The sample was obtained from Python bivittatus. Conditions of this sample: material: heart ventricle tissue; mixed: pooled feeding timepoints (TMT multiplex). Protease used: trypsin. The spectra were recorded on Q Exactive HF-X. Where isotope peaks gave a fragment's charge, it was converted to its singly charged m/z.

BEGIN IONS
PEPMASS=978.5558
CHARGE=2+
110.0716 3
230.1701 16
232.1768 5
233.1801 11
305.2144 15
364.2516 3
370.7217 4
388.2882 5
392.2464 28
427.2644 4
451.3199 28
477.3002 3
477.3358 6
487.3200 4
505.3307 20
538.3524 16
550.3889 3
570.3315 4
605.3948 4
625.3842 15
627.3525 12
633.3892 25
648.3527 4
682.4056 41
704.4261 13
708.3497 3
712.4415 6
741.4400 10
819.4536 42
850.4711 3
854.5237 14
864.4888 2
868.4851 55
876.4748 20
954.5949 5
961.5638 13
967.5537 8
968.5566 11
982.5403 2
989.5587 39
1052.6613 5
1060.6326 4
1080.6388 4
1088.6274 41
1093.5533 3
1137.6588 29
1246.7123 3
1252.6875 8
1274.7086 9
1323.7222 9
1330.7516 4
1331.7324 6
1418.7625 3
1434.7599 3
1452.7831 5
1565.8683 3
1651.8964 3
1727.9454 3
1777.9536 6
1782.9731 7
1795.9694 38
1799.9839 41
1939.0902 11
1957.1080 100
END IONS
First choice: (+304.21)-SIQADGLVWGSSK(+304.21) [0.99]
Molecular formula: C75[13C]14H144N18[15N]4O26; Precursor error: -0.1 ppm; Share of listed intensity explained: 59%; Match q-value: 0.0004; Observed mass: 1955.097 Da; Order not shown by the fragments: none
Identified fragments:
451.3199: y(1)
538.3524: y(2)
625.3842: y(3)
682.4056: y(4)
868.4851: y(5)
967.5537: y(6)
1080.6388: y(7)
1137.6588: y(8)
1252.6875: y(9)
1323.7222: y(10)
392.2464: b(1)
505.3307: b(2)
633.3892: b(3)
704.4261: b(4)
819.4536: b(5)
876.4748: b(6)
989.5587: b(7)
1088.6274: b(8)
1274.7086: b(9)
1331.7324: b(10)
1418.7625: b(11)
850.4711: y(5)-H2O
1434.7599: y(11)-NH3
487.3200: b(2)-H2O
364.2516: a(1)
477.3358: a(2)
605.3948: a(3)
961.5638: a(7)
1060.6326: a(8)
1246.7123: a(9)
305.2144: tag ion